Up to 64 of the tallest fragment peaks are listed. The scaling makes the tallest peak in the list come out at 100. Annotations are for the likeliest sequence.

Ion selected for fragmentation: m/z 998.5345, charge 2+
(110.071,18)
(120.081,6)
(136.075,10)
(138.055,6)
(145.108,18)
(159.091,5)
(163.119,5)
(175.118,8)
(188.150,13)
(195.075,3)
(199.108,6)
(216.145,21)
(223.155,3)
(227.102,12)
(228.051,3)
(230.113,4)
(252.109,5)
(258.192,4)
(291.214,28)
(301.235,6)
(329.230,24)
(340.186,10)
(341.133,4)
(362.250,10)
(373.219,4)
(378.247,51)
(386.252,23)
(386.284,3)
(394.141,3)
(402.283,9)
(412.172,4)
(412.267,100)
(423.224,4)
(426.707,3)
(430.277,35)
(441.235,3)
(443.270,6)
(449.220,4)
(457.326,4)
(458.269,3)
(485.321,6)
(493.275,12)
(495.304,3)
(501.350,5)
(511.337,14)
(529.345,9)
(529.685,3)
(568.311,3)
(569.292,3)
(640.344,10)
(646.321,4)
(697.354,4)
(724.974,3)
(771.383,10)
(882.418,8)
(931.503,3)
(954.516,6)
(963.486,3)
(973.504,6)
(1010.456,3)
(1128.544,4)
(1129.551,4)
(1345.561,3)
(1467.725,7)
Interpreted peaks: 412.267 -> b3-H2O; 378.247 -> y2; 430.277 -> b3; 291.214 -> y1; 329.230 -> b2; 216.145 -> b1; 145.108 -> tag ion; 511.337 -> b4-H2O; 188.150 -> a1; 493.275 -> y3; 227.102 -> internal-PE; 340.186 -> internal-PEL; 640.344 -> y4; 771.383 -> y5; 402.283 -> a3; 529.345 -> b4; 882.418 -> y6-NH3; 1467.725 -> y11; 301.235 -> a2; 199.108 -> internal-PE-CO; 120.081 -> imm F; 501.350 -> a4; 697.354 -> internal-PELTQQ; 230.113 -> internal-TQ; 1129.551 -> y8 isotope; 1128.544 -> y8; 441.235 -> internal-PELT; 569.292 -> internal-PELTQ; 394.141 -> internal-MFD
Likeliest peptide: [+144.1021]-ALTVPELTQQMFDSK[+144.1021]
Confidence: 99%
Could also be: none in contention
Modifications: an iTRAQ 4-plex tag on the N-terminus and an iTRAQ 4-plex tag on K15 | Calculated monoisotopic mass: 1995.0590 Da | Precursor error: -2.3 ppm

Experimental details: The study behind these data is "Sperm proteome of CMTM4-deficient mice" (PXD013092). Sample species: Mus musculus. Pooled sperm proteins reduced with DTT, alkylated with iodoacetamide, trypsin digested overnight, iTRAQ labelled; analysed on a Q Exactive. Proteins were proteolysed with trypsin. Instrument for these spectra: Q Exactive.